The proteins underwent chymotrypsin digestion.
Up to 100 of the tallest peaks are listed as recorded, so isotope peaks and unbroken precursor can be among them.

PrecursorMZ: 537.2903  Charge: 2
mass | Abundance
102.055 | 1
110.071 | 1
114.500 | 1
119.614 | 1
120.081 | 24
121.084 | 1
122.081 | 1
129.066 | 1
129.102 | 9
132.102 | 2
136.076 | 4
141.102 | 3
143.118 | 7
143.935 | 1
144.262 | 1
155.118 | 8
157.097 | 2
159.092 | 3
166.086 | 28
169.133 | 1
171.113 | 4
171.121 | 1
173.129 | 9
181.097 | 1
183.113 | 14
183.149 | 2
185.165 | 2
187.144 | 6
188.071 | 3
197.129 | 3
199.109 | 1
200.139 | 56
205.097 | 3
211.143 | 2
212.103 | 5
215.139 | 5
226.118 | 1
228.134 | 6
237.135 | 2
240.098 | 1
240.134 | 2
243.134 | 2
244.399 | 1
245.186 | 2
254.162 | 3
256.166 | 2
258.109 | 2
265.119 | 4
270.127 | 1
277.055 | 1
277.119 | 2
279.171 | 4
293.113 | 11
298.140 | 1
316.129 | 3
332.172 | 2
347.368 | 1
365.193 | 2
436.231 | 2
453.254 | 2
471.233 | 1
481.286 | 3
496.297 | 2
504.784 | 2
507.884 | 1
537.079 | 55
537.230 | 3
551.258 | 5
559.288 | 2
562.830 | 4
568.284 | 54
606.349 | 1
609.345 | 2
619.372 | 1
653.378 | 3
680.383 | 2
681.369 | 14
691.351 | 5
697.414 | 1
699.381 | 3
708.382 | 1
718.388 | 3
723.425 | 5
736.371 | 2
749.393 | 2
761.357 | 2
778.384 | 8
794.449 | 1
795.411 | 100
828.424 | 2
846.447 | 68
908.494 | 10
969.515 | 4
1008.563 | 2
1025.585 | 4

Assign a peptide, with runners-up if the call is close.
#1 NLPRQADIF - 99%

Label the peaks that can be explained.
  795.411 b7
  846.447 y7
  200.139 a2
  568.284 int. PRQAD
  166.086 y1
  120.081 immonium F
  681.369 int. PRQADI
  908.494 b8
  778.384 b7-NH3
  228.134 b2
  279.171 y2
  254.162 int. PR
  481.286 b4
  680.383 b6
  749.393 y6
  609.345 b5
  453.254 int. PRQA
  183.149 int. LP-CO
  211.143 int. LP
  471.233 int. RQAD
  121.084 immonium F 13C